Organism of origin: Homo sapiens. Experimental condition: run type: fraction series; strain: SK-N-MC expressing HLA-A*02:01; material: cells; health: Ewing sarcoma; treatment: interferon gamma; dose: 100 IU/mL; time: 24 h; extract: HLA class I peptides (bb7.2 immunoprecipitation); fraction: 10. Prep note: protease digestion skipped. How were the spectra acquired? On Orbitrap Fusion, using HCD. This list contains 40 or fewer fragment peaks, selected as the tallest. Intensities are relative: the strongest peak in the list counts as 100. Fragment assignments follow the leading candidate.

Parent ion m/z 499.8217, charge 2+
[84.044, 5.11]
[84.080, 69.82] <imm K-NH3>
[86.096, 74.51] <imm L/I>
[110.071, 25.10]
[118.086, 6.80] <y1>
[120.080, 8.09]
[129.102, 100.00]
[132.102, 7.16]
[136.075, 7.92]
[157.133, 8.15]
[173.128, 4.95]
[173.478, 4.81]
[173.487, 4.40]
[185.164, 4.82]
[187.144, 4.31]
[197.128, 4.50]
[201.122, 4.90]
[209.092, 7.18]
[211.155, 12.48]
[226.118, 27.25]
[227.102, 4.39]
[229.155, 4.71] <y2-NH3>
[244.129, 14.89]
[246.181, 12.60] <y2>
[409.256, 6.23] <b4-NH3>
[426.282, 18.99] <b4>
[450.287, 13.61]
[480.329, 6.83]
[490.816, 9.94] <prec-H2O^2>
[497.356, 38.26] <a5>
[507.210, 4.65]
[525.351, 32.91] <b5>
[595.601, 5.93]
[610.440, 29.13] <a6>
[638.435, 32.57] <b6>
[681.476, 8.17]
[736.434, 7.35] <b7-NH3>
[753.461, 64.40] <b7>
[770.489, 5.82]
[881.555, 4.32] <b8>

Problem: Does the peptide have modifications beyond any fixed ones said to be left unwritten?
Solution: Modifications to report: none.

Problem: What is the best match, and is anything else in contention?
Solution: RVLGVIDKV (high)